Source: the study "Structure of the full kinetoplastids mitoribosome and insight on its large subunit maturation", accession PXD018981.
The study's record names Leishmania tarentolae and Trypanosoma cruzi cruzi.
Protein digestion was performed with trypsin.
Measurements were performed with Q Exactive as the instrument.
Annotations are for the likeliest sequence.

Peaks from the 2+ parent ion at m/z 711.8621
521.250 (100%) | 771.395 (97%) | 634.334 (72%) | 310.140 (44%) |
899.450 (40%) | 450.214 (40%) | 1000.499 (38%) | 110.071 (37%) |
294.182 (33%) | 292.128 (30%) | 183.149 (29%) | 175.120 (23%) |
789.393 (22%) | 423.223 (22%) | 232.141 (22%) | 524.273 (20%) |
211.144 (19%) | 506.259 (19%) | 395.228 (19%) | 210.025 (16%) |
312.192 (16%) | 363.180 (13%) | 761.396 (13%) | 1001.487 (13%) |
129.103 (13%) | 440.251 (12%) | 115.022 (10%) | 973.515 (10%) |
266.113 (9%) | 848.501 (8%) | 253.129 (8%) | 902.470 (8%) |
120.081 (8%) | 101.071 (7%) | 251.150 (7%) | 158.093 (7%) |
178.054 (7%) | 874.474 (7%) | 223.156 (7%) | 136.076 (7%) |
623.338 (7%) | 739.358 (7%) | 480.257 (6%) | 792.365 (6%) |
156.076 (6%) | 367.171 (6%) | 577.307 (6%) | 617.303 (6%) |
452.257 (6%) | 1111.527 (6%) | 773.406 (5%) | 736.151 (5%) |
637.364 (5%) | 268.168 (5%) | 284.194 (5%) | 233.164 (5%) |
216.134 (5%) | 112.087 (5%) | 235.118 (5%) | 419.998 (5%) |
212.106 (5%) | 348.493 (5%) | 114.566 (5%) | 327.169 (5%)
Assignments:
- 101.071: immonium Q
- 110.071: immonium H
- 112.087: immonium R-NH3
- 158.093: y1-NH3
- 175.120: y1
- 183.149: int. PL-CO
- 211.144: int. PL
- 223.156: int. HI-CO
- 232.141: y2
- 251.150: int. HI
- 292.128: b3-H2O
- 294.182: int. TPL-H2O
- 310.140: b3
- 312.192: int. TPL
- 363.180: y3
- 367.171: int. TQH
- 395.228: a4
- 423.223: b4
- 440.251: int. PLTQ
- 450.214: y4
- 480.257: int. LTQH
- 506.259: b5-H2O
- 521.250: y5
- 524.273: b5
- 577.307: int. PLTQH
- 617.303: y6-NH3
- 634.334: y6
- 761.396: a7
- 771.395: y7
- 789.393: b7
- 874.474: a8
- 899.450: y8
- 902.470: b8
- 973.515: b9
- 1000.499: y9
Call: [Gln->pyro-Glu]-QTPLTQHIASMGR
P(correct): 99%
Runners-up: none found
Modifications: cyclisation to pyroglutamate on the N-terminus | Elemental formula: C60H99N19O19S | Bonds covered: 10 of 12 | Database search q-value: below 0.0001 | Neutral mass: 1421.710 Da | Order not fixed by the main ion series: Q1-P3